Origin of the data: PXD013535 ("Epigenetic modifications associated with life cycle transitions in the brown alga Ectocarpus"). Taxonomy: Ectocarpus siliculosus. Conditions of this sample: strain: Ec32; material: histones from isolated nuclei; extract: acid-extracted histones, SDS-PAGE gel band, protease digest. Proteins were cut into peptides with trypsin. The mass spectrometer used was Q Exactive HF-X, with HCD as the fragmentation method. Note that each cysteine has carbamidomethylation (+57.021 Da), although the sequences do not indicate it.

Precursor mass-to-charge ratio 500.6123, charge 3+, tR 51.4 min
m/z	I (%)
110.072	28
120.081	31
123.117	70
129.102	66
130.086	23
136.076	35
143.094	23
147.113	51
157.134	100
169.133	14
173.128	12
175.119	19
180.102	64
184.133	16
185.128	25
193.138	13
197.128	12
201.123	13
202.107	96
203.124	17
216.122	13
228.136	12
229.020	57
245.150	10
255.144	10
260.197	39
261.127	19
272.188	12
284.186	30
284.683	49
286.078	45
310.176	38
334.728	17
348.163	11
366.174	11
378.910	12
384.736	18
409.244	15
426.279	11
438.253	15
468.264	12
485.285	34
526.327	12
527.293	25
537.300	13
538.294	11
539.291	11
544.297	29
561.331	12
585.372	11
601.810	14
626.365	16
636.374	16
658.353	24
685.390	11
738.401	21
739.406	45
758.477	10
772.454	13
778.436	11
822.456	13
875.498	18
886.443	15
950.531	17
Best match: ALLDHGASVVQVYK
Certainty: 99%
Formula: C68H110N18O20
Backbone bonds with an ion: 9 of 13
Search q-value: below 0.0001
Protein: Uncharacterized protein (Esi_0306_0006, D7FWH3)
Precursor neutral mass: 1498.815 Da
Order taken from the database: A1-L2, G6-V9
Annotation: y1 +K 147.113 | y2 +Y 310.176 | y3 +V 409.244 | y4 +Q 537.300 | y5 +V 636.374 | y9 950.531 | y10 2+ +H 544.297 | y11 2+ +D 601.810 | y12 2+ +L 658.353 | b2 +AL 185.128 | y1-H2O 129.102 | y1-NH3 130.086 | y8-H2O 875.498 | y8-H2O 2+ 438.253 | a2 157.134 | LDH internal 366.174 | imm. H 110.072 | imm. Y 136.076